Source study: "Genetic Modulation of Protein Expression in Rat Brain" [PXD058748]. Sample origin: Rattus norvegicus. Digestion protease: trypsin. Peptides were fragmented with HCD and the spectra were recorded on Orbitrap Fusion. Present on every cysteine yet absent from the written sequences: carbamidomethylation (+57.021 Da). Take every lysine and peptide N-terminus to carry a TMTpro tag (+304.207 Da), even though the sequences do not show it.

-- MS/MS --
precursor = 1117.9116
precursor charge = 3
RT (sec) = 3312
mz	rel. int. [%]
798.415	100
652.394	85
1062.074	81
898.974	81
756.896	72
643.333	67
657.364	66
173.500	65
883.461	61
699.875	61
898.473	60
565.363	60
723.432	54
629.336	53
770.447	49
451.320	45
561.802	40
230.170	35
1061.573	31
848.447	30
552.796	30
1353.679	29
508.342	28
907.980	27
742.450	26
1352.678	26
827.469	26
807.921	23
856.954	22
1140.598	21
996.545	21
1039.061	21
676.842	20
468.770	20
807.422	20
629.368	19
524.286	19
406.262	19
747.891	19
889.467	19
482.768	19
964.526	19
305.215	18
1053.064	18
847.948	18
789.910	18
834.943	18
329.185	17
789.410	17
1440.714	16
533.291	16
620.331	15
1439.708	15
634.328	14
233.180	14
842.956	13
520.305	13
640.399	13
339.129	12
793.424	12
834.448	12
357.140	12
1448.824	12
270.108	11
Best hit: TNHIGHTGYLNTVTVSPDGSLCASGGK (99%)
Modifications: only the fixed ones; Formula: C131[13C]14H233N37[15N]4O47S; Monoisotopic mass: 3350.7174 Da; Bond coverage: 23 of 26; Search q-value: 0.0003; Observed mass: 3350.713 Da
Peak identities: 270.108 is int. PDG; 305.215 is intact tag; 329.185 is b3++; 357.140 is int. SPDG; 406.262 is b1; 451.320 is y1; 482.768 is b6++; 508.342 is y2; 520.305 is b2; 524.286 is b7-H2O++; 533.291 is b7++; 552.796 is b8-H2O++; 561.802 is b8++; 565.363 is y3; 629.368 is a3; 634.328 is b9-H2O++; 643.333 is b9++; 652.394 is y4; 657.364 is b3; 676.842 is y11++; 699.875 is b10++; 723.432 is y5; 742.450 is a4; 747.891 is b11-H2O++; 756.896 is b11++; 770.447 is b4; 798.415 is b12-H2O++; 807.422 is b12++; 807.921 is b12++ isotope; 827.469 is b5; 847.948 is b13-H2O++; 848.447 is b13-NH3++; 856.954 is b13++; 883.461 is y6; 898.473 is b14-H2O++; 898.974 is b14-NH3++; 964.526 is b6; 996.545 is y7; 1140.598 is y9; 1352.678 is y11; 1353.679 is y11 isotope; 1439.708 is y12; 1440.714 is y12 isotope